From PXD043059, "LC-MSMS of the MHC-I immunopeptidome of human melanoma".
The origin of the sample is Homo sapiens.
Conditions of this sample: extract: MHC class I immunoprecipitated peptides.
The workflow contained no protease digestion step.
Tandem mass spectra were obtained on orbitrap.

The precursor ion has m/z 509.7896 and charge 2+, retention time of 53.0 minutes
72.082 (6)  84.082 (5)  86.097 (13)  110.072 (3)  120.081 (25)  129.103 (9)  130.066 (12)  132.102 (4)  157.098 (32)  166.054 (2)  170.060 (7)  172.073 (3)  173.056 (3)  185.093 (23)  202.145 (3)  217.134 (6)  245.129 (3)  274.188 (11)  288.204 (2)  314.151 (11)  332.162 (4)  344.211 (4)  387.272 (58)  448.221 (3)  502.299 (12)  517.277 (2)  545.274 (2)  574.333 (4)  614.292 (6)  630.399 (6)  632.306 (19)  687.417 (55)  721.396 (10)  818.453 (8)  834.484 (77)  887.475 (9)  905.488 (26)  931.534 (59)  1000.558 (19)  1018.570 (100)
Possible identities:
1. SPFGKDVRL 0.99
Modifications: none; Molecular formula: C46H75N13O13; Calculated mass: 1017.5607 Da; Intensity explained: 82%
Fragment annotation: {"1018.570": "prec", "834.484": "y7", "931.534": "y8", "387.272": "y3", "687.417": "y6", "157.098": "a2", "120.081": "imm. F", "185.093": "b2", "632.306": "b6", "86.097": "imm. L/I", "502.299": "y4", "314.151": "b3-H2O", "887.475": "b8", "217.134": "int PF-CO", "72.082": "imm. V", "630.399": "y5", "614.292": "b6-H2O", "84.082": "imm. K-NH3", "332.162": "b3", "132.102": "y1", "344.211": "y6++", "448.221": "int FGKD", "245.129": "int PF", "545.274": "int PFGKD", "517.277": "b5", "288.204": "y2"}